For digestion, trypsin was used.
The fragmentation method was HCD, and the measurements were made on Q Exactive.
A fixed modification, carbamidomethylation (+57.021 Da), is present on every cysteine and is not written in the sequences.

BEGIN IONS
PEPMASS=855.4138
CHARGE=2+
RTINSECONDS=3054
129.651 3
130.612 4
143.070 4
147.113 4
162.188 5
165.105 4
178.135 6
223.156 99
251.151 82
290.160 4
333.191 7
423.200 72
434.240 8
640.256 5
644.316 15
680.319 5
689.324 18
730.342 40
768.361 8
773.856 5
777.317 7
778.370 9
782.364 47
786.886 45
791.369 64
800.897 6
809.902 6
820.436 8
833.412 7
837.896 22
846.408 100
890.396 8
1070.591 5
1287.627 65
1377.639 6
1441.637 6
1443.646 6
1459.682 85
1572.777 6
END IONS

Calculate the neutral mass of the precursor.
1708.813 Da, from (m/z − 1.00728) × 2.

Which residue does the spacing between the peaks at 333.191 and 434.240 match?
They sit 101.049 apart, and that matches threonine (T) (residue mass 101.048).

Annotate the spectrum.
- y1, 147.113
- y2, 333.191
- y3, 434.240
- y6, 820.436
- y8, 1070.591
- y10, 1287.627
- y10²⁺, 644.316
- y12, 1459.682
- y12²⁺, 730.342
- y13, 1572.777
- y13²⁺, 786.886
- b2, 251.151
- b4, 423.200
- b6, 640.256
- b7, 777.317
- b8, 890.396
- b12, 1377.639
- b12²⁺, 689.324
- b13²⁺, 782.364
- y13-NH3²⁺, 778.370
- b3-H2O, 290.160
- b12-H2O²⁺, 680.319
- b13-NH3²⁺, 773.856
- a2, 223.156
- parent-H2O²⁺, 846.408

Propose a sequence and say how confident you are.
* HIGDGCHLTRETWK (0.99)

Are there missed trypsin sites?
It contains 1, located after R10.

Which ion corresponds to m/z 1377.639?
Ion: b12. m/z: 1377.639. Corresponds to the first 12 residues (HIGDGCHLTRET), charge 1+.

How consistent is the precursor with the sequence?
The theoretical value, m/z 855.4125, yields a relative error of +1.6 ppm.

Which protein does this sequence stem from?
Thiol S-methyltransferase TMT1B (Tmt1b, Q9DD20), residues 197 to 210.